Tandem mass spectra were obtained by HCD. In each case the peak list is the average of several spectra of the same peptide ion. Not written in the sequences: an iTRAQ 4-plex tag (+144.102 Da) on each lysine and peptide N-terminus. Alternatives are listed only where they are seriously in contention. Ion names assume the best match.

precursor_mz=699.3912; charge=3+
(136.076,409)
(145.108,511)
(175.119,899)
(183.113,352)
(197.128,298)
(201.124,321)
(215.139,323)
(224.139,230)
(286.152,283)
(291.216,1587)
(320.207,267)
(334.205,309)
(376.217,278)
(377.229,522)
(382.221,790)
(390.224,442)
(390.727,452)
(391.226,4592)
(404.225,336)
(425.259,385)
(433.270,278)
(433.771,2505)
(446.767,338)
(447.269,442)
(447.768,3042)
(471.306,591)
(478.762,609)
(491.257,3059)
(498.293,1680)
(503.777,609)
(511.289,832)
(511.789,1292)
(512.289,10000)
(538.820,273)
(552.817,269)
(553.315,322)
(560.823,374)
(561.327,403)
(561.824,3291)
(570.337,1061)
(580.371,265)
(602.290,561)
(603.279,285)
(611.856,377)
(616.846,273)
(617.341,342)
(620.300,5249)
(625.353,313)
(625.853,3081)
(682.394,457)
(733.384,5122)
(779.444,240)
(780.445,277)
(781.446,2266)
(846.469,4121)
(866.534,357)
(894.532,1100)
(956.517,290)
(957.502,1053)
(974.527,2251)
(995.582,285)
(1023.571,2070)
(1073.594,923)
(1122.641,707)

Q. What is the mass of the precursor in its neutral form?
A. 2095.152 Da = 3 × (m/z − 1.00728).

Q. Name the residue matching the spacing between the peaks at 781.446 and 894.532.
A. That is a gap of 113.086, so it matches leucine or isoleucine (L/I) (residue mass 113.084).

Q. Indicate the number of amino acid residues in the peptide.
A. 15 amino acid residues.

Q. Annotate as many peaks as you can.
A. imm(Y) 136.076; cleaved tag 145.108; y1+ 175.119; y2-NH3+ 286.152; b3++ 334.205; b4-H2O++ 382.221; b4++ 391.226; y3+ 404.225; b5++ 447.768; y8-H2O++ 478.762; y4+ 491.257; b6-NH3++ 503.777; b6++ 512.289; b7-H2O++ 552.817; b7-NH3++ 553.315; b7++ 561.824; b2+ 580.371; y5-H2O+ 602.290; y5-NH3+ 603.279; b8-H2O++ 616.846; b8-NH3++ 617.341; y5+ 620.300; b8++ 625.853; b9++ 682.394; y6+ 733.384; b4+ 781.446; y7+ 846.469; a5+ 866.534; b5+ 894.532; y8-H2O+ 956.517; y8-NH3+ 957.502; y8+ 974.527; a6+ 995.582; b6+ 1023.571; y9+ 1073.594; b7+ 1122.641

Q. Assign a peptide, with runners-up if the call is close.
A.
#1 KYSNLEVQLIESTQR: confident, 99%

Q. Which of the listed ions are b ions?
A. b2, b3, b4, b5, b6, b7, b8 and b9.

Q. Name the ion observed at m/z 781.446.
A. The peak at m/z 781.446 comes from b4+, that is, the first 4 residues (KYSN), charge 1+.

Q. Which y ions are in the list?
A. y1, y3, y4, y5, y6, y7, y8 and y9.